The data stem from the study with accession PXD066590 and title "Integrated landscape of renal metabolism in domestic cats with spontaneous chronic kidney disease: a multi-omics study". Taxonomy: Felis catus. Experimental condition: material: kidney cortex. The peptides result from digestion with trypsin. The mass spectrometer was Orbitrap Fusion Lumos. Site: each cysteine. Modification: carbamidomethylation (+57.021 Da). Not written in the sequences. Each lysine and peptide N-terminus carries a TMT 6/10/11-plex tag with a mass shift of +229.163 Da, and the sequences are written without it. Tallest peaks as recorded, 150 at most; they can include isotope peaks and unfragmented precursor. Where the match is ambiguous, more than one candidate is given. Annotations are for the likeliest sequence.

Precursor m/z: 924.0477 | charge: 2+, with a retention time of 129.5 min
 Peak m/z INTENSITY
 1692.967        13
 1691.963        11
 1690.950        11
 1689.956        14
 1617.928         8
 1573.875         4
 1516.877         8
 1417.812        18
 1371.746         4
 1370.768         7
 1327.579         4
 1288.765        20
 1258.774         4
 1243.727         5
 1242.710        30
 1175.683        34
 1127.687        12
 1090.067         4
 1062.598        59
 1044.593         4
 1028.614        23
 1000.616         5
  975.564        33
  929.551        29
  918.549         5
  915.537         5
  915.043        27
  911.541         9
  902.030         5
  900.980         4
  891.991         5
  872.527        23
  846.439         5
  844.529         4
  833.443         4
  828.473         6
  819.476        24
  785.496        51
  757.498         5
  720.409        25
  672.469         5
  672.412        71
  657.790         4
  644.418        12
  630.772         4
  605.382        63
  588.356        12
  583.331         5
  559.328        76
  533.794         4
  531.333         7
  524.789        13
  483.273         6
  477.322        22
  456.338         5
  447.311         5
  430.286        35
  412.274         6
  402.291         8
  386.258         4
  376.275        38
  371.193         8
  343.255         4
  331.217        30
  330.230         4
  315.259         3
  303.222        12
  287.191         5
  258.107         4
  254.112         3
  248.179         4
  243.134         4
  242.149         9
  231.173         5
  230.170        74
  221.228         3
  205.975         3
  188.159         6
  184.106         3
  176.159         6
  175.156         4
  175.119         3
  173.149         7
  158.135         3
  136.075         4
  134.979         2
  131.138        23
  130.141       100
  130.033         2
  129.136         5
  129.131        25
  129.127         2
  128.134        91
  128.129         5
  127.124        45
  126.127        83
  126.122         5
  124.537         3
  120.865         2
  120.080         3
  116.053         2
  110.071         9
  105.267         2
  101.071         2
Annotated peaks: 376.275 y1 +K, 477.322 y2 +T, 605.382 y3 +Q, 720.409 y4 +D, 819.476 y5 +V, 918.549 y6 +V, 975.564 y7 +G, 1062.598 y8 +S, 1175.683 y9 +L, 1288.765 y10 +L, 1417.812 y11 +E, 1516.877 y12 +V, 331.217 b1 +T, 430.286 b2 +V, 559.328 b3 +E, 672.412 b4 +L, 785.496 b5 +L, 872.527 b6 +S, 929.551 b7 +G, 1028.614 b8 +V, 1127.687 b9 +V, 1242.710 b10 +D, 1370.768 b11 +Q, 1044.593 y8-H2O, 412.274 b2-H2O, 911.541 b7-H2O, 303.222 a1, 402.291 a2, 531.333 a3, 644.418 a4, 757.498 a5, 844.529 a6, 1000.616 a8, 915.043 precursor-H2O++, 243.134 int EL, 371.193 int GVVD, 101.071 immonium Q, 230.170 whole tag, 126.122 reporter, 126.127 reporter, 127.124 reporter, 128.129 reporter, 128.134 reporter, 129.127 reporter, 129.131 reporter, 129.136 reporter, 130.141 reporter, 131.138 reporter, 231.173 whole tag M+1, 915.537 precursor-H2O++ M+1
Proposed sequence: TVELLSGVVDQTK [almost certain]
Formula: C76[13C]8H145N17[15N]2O26
Calculated monoisotopic mass: 1846.0817 Da
Share of listed intensity explained: 83%
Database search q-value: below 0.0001
From protein: EF-hand domain-containing protein (SLC25A13, A0ABI7WB65)
Measured neutral mass: 1846.081 Da